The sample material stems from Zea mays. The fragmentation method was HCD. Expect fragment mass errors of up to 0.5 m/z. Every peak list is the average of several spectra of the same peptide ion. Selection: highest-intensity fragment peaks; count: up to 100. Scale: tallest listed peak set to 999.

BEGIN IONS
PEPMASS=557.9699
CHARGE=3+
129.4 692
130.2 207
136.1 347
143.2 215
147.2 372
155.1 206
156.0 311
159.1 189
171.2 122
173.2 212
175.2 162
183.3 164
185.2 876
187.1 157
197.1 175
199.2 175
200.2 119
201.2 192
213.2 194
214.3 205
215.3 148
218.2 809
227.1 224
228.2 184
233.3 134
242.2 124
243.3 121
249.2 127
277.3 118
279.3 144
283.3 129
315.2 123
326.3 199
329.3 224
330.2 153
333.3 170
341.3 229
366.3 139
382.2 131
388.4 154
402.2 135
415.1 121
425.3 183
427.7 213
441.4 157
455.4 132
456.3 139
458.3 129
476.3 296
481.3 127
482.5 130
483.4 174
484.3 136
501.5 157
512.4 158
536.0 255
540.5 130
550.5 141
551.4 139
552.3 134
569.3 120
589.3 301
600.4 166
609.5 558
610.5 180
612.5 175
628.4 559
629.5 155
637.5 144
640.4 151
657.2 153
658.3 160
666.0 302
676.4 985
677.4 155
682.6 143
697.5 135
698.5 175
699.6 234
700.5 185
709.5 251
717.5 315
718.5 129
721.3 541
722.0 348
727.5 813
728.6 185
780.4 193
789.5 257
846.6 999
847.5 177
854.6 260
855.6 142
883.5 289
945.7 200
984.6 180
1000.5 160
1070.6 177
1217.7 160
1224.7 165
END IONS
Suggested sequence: KSWPEVVGLSLEEAK, probability 99%
Modifications: none
Elemental formula: C76H122N18O24
Calculated monoisotopic mass: 1670.8879 Da
Matched intensity: 34%
Fragment ions:
ion	m/z
y8+	846.6
y6+	676.4
b6+	727.5
y2+	218.2
b5+	628.4
y1+	147.2
y5+	589.3
y4+	476.3
b8+	883.5
y7+	789.5
b6-H2O+	709.5
y3-H2O+	329.3
y2-NH3+	201.2
W immonium	159.1
b6+ iso1	728.6
y8+ iso1	847.5
b2-NH3+	199.2
a5+	600.4
y6+ iso1	677.4
b5+ iso1	629.5
b3+	402.2
y4-H2O+	458.3
b4-H2O+	481.3